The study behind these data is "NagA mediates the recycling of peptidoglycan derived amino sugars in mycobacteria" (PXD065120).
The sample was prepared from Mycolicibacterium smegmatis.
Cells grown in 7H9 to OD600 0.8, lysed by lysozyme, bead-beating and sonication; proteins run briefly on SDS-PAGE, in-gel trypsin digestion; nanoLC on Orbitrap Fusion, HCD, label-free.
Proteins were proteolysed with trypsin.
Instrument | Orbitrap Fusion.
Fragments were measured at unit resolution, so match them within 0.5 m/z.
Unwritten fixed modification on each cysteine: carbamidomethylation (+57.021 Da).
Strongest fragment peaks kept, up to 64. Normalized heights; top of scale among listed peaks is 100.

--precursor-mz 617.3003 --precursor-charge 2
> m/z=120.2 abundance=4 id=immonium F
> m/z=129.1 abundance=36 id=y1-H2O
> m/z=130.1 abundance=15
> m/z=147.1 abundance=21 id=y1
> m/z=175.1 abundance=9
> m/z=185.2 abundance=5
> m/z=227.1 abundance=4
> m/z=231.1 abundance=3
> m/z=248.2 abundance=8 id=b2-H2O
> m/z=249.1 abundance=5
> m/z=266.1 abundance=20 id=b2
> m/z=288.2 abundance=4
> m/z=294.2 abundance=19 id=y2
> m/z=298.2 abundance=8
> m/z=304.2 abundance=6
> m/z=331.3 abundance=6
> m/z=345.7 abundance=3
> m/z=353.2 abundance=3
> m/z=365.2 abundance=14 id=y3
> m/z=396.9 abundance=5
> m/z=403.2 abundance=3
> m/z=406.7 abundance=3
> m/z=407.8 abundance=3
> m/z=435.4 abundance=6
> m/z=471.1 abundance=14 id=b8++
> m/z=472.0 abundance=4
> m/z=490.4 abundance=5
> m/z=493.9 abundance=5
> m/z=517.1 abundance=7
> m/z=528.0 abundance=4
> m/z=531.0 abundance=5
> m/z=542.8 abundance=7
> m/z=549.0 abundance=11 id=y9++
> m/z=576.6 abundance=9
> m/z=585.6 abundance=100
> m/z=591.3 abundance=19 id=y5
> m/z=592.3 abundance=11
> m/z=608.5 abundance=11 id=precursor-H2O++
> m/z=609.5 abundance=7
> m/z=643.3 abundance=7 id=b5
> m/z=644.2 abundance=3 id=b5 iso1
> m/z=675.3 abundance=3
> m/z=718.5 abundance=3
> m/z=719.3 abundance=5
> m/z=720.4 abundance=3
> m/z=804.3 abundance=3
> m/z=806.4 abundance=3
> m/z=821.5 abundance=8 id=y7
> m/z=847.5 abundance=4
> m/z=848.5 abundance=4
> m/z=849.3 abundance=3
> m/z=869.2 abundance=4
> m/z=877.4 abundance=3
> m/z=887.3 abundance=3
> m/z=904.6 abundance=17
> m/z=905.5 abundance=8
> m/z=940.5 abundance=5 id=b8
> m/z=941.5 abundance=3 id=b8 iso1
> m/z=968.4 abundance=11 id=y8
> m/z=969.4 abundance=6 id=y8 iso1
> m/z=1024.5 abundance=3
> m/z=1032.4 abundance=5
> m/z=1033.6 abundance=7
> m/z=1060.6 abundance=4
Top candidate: HKM[Oxidation]TEPEAFK, very high
Mods: oxidation on M3
Molecular formula: C54H84N14O17S
Matched intensity: 39%
Backbone bonds with an ion: 7 of 9
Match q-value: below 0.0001
Source protein: Transcriptional regulatory protein PdtaR (MSMEG_3246, A0QXB9)
Protein's organism: Mycolicibacterium smegmatis
Neutral mass: 1232.586 Da
Residues whose order the peaks leave open: T4-E5, P6-E7